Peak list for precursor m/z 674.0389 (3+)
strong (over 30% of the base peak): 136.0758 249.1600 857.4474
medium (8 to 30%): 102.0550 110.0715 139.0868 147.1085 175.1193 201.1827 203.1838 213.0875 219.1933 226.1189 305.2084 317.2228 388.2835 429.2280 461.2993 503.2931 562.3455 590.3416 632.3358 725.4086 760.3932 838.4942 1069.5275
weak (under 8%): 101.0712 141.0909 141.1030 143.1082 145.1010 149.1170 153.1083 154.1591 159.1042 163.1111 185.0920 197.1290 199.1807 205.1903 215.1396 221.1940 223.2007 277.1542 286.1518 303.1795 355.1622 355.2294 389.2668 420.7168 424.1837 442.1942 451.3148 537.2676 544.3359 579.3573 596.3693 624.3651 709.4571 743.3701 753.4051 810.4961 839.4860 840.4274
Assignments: 175.1193 -> y1, 303.1795 -> y2, 503.2931 -> y4, 632.3358 -> y5, 760.3932 -> y6, 857.4474 -> y7, 429.2280 -> y7(2+), 1069.5275 -> y9, 277.1542 -> b2, 709.4571 -> b3, 355.2294 -> b3(2+), 838.4942 -> b4, 286.1518 -> y2-17, 743.3701 -> y6-17, 840.4274 -> y7-17, 420.7168 -> y7-17(2+), 249.1600 -> a2, 185.0920 -> internal-PD-28, 213.0875 -> internal-PD, 226.1189 -> internal-PQ, 355.1622 -> internal-PQE, 442.1942 -> internal-PQES, 596.3693 -> internal-YK(itraq8), 725.4086 -> internal-YK(itraq8)E, 101.0712 -> imm Q, 102.0550 -> imm E, 136.0758 -> imm Y
Best hit: LYK(itraq8)ELPDPQESIQR (confidence 99%)
Monoisotopic mass: 2019.0944 Da; Neutral mass: 2019.095 Da; Residues the ladder does not order: L1-Y2, P6-D7, S11-I12

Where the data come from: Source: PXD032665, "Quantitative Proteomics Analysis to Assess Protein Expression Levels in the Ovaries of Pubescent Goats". The origin of the sample is Capra hircus. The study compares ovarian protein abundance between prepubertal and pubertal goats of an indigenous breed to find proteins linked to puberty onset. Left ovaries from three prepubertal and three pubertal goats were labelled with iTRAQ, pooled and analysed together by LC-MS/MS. Recorded for this sample: strain: Anhui white goat; material: ovary; itraq mix: prepubertal and pubertal ovaries. The protease used was trypsin. Analysis was carried out on Q Exactive HF.